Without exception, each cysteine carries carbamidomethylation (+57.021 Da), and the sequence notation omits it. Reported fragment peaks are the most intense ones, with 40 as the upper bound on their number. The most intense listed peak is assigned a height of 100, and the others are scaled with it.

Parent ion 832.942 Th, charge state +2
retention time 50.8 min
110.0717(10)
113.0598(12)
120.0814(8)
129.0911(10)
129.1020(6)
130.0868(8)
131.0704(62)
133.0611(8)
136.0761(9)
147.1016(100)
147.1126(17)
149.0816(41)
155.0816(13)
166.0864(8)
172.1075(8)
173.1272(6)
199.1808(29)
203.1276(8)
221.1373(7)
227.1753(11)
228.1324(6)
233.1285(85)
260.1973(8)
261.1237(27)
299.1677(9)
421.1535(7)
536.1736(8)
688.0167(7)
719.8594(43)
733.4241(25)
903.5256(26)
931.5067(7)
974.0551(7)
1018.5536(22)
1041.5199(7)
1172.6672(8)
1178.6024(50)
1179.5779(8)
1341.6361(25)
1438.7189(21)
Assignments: {"147.1126": "y1", "260.1973": "y2", "733.4241": "y6", "903.5256": "y8", "1018.5536": "y9", "1178.6024": "y10", "1341.6361": "y11", "1438.7189": "y12", "719.8594": "y12²⁺", "227.1753": "b2", "129.1020": "y1-H2O", "130.0868": "y1-NH3", "199.1808": "a2", "421.1535": "int(PYC)", "136.0761": "imm. Y"}
Proposed peptides:
1. ILPYCDGIMTQLLK (very high, 99%)
Mods: only the fixed ones
Intensity explained: 39%
Bond coverage: 8 of 13
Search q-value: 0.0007
Species: Oryza sativa
Precursor neutral mass: 1663.869 Da
Order taken from the database: G7-I8, M9-L12

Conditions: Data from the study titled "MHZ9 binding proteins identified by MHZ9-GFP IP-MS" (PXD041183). The origin of the sample is Oryza sativa. Recorded for this sample: material: etiolated seedlings; treatment: ethylene; dose: 10 μL/L; time: 8 h ethylene, 2-day-old seedlings; extract: GFP-Trap immunoprecipitation. The protease used was trypsin. These spectra were measured on Q Exactive.